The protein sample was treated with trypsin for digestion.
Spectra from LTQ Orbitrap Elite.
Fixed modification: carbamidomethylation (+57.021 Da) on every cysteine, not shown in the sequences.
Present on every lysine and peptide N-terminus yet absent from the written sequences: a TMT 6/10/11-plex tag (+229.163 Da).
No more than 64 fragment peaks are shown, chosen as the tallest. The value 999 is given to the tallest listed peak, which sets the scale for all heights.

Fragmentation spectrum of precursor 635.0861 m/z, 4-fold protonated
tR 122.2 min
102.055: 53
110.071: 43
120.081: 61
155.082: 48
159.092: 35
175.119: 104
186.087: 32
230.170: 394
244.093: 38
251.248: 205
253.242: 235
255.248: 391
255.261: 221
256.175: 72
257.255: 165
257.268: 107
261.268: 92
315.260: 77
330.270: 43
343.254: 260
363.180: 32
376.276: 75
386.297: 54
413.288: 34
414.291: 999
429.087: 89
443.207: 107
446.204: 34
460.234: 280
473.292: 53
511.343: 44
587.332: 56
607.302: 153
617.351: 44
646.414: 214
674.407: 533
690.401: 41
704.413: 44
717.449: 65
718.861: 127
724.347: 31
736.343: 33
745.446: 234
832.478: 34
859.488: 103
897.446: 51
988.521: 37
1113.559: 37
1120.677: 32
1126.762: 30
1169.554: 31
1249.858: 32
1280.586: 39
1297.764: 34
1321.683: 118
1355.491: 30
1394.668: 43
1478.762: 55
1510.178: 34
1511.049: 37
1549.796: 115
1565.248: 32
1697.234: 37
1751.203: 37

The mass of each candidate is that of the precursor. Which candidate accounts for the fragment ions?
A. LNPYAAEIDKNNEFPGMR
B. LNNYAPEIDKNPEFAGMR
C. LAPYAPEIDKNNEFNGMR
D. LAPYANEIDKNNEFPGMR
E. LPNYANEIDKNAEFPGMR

Choose D, LAPYANEIDKNNEFPGMR.

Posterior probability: 0.99
Identified fragments:
102.055,imm(E)
120.081,imm(F)
155.082,internal PG
175.119,y1
186.087,internal AN
230.170,cleaved tag
244.093,internal NE
315.260,a1
343.254,b1
363.180,y3
386.297,a2
414.291,b2
443.207,y4-NH3
446.204,internal PYAN
460.234,y4
473.292,internal DK
511.343,b3
587.332,internal DKN
607.302,y5
646.414,a4
674.407,b4
717.449,a5
718.861,y10++
736.343,y6
745.446,b5
859.488,b6
988.521,b7
1321.683,y9
1549.796,y11